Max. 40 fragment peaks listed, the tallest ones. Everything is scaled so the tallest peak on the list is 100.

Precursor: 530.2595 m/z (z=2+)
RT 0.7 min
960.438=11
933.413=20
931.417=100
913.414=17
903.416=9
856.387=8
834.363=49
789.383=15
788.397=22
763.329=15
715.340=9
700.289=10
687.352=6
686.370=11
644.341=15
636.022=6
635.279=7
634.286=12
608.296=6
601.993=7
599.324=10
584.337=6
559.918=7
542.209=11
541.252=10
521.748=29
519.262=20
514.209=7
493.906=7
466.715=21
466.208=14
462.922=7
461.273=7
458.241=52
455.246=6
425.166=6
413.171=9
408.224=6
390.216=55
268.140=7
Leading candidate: KPAEDEWGK
Est. probability: 99%
Mods: none; Monoisotopic mass: 1058.5033 Da; Bonds covered: 8 of 8; Source protein: Ferritin light chain (FTL, P02792); Observed mass: 1058.504 Da
Fragment annotation:
960.438=11 unassigned
933.413=20 unassigned
931.417=100 y8
913.414=17 b8
903.416=9 unassigned
856.387=8 b7
834.363=49 y7
789.383=15 unassigned
788.397=22 unassigned
763.329=15 y6
715.340=9 unassigned
700.289=10 unassigned
687.352=6 unassigned
686.370=11 unassigned
644.341=15 unassigned
636.022=6 unassigned
635.279=7 unassigned
634.286=12 y5
608.296=6 unassigned
601.993=7 unassigned
599.324=10 unassigned
584.337=6 unassigned
559.918=7 unassigned
542.209=11 int. PAEDE
541.252=10 b5
521.748=29 parent-NH3++
519.262=20 y4
514.209=7 unassigned
493.906=7 unassigned
466.715=21 unassigned
466.208=14 y8++
462.922=7 unassigned
461.273=7 unassigned
458.241=52 unassigned
455.246=6 unassigned
425.166=6 unassigned
413.171=9 int. PAED
408.224=6 b4-H2O
390.216=55 y3
268.140=7 unassigned

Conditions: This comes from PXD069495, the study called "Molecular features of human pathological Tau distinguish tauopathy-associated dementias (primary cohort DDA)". Sample organism: Homo sapiens. Sample conditions: material: cerebral cortex; clinical group: Alzheimer disease; extract: sarkosyl-insoluble fraction. Protein cleavage by trypsin. Analysis was carried out on timsTOF Pro.